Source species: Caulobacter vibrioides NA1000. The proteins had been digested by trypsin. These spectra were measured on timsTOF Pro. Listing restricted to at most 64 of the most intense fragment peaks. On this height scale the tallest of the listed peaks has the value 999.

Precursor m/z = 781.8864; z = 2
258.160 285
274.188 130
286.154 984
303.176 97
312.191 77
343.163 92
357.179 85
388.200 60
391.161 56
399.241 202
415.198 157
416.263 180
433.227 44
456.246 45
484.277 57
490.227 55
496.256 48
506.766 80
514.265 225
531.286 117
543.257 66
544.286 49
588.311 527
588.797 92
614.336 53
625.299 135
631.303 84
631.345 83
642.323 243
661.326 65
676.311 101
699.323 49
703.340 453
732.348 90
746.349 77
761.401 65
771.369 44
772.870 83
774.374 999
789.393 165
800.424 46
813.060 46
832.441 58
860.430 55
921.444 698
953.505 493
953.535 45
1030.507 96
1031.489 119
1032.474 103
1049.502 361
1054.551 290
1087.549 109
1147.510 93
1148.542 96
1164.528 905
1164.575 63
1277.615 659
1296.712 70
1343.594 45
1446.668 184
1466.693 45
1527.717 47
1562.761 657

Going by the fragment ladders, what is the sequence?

The uncharged mass of the precursor at m/z 781.8864 (2+) is 1561.758 Da.

Start at 19.018 (water plus a proton) and follow the y series from the C-terminus:
y2 303.176: +284.158 = a gap (could be Q + R, in either order)
y3 416.263: +113.087 = L/I
y4 531.286: +115.023 = D
y5 588.311: +57.025 = G
y6 703.340: +115.029 = D
y7 774.374: +71.034 = A
y8 921.444: +147.070 = F
y9 1049.502: +128.058 = Q
y10 1164.528: +115.026 = D
y11 1277.615: +113.087 = L/I
From the last y ion up to MH+: 285.15 = a gap (could be E + R, or V + W, in either order)

The b ladder begins at 1.007 (a proton) and is read from the N-terminus:
b2 286.154: +285.147 = a gap (could be E + R, or V + W, in either order)
b3 399.241: +113.087 = L/I
b4 514.265: +115.024 = D
b5 642.323: +128.058 = Q
b6 789.393: +147.070 = F
b7 860.430: +71.037 = A
b9 1032.474: +172.044 = a gap (could be D + G, in either order)
b10 1147.510: +115.036 = D
Gap from the last b ion to MH+ - H2O: 397.24 = an unassigned stretch

From these steps alone: (285.147 Da)LDQFADGDL(284.158 Da). I and L are not distinguished.

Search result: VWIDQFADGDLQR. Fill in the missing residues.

285.147 Da is VW, whose residues add up to 285.148.
284.158 Da is QR, whose residues add up to 284.160.
Peptide mass: 1561.753 Da (calculated).

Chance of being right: 0.99
Fragment annotation:
303.176	y2+
416.263	y3+
531.286	y4+
588.311	y5+
703.340	y6+
774.374	y7+
921.444	y8+
1049.502	y9+
1164.528	y10+
1277.615	y11+
732.348	y12++
286.154	b2+
399.241	b3+
514.265	b4+
642.323	b5+
789.393	b6+
860.430	b7+
1032.474	b9+
1147.510	b10+
343.163	y6-H2O++
1031.489	y9-H2O+
1446.668	y12-NH3+
496.256	b4-H2O+
625.299	b5-NH3+
258.160	a2+
761.401	a6+
832.441	a7+
772.870	precursor-H2O++
1562.761	precursor+
357.179	int(IDQ)
391.161	int(DQF)
415.198	int(WID)
543.257	int(WIDQ)